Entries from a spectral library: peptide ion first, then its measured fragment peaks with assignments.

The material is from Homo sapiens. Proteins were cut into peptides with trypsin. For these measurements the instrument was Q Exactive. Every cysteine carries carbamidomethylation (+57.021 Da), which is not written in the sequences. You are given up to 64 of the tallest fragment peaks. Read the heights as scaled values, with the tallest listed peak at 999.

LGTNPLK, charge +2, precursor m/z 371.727
101.060	45	?
104.053	33	?
110.072	40	?
111.045	78	?
120.081	120	?
129.055	114	?
129.103	122	y1-H2O
130.086	127	y1-NH3
136.076	30	?
143.118	108	a2
147.065	76	?
147.113	191	y1
156.077	37	?
159.092	23	?
167.056	31	?
169.134	25	?
171.113	117	b2
175.090	24	?
175.119	56	?
183.149	83	int(PL-CO)
211.144	65	int(PL)
212.103	27	int(NP)
216.098	48	int(TN)
219.627	44	?
237.135	32	?
247.108	27	?
255.109	46	int(GTN-H2O)
260.197	54	y2
266.999	24	?
268.978	130	?
273.120	65	int(GTN)
285.010	999	?
299.062	77	?
303.020	75	?
304.162	23	?
306.179	22	y6-H2O^2
308.161	22	?
321.674	39	?
325.187	32	int(NPL)
339.239	34	y3-H2O
341.182	39	?
352.161	23	?
353.146	22	?
355.070	511	?
357.250	600	y3
368.194	26	b4-H2O
369.225	33	?
386.203	37	b4
437.250	32	?
448.219	47	?
451.230	34	?
454.265	42	y4-NH3
455.263	60	a5
465.248	38	b5-H2O
466.228	44	b5-NH3
471.293	82	y4
483.257	45	b5
539.330	57	?
544.285	31	?
545.288	78	?
572.341	156	y5
610.367	31	?
611.352	244	y6-H2O
629.363	916	y6
Certainty: firm